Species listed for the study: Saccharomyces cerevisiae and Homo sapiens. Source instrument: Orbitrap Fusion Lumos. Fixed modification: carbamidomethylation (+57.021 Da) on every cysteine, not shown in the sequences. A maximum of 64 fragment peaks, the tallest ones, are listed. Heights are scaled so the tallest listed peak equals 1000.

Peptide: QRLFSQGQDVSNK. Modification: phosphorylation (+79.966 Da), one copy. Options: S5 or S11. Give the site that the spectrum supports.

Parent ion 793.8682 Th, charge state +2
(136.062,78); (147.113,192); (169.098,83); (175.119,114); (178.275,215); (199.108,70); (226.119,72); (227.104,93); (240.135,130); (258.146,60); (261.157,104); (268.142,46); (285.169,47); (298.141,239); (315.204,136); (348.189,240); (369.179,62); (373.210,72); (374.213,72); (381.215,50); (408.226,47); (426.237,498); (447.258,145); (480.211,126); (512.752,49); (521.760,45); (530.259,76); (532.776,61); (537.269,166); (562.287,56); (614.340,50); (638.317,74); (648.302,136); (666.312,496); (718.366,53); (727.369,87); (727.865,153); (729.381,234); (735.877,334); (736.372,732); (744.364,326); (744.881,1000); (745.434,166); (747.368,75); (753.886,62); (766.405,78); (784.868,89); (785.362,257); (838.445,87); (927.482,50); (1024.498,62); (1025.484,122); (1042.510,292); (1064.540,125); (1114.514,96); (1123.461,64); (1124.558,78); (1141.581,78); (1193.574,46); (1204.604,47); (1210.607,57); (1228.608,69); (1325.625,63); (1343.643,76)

Agreement with y3 at 348.189, y4 at 447.258 and y7 at 747.368 is found for S5 but not for S11. Site = S5; peptide = QRLFS[Phospho]QGQDVSNK.

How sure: 99%
Peak identities: y1 147.113 | y2 261.157 | b2-NH3 268.142 | b2 285.169 | y3 348.189 | y4 447.258 | b9-H3PO4 2+ 521.760 | y5 562.287 | b5-H3PO4 614.340 | p-H3PO4 2+ 744.881 | y7 747.368 | p-H2O 2+ 784.868 | p-NH3 2+ 785.362 | b8-H3PO4 927.482 | b9-H3PO4 1042.510 | b9-NH3 1123.461 | b10-H3PO4 1141.581 | y11-H3PO4 1204.604 | b11-H3PO4 1228.608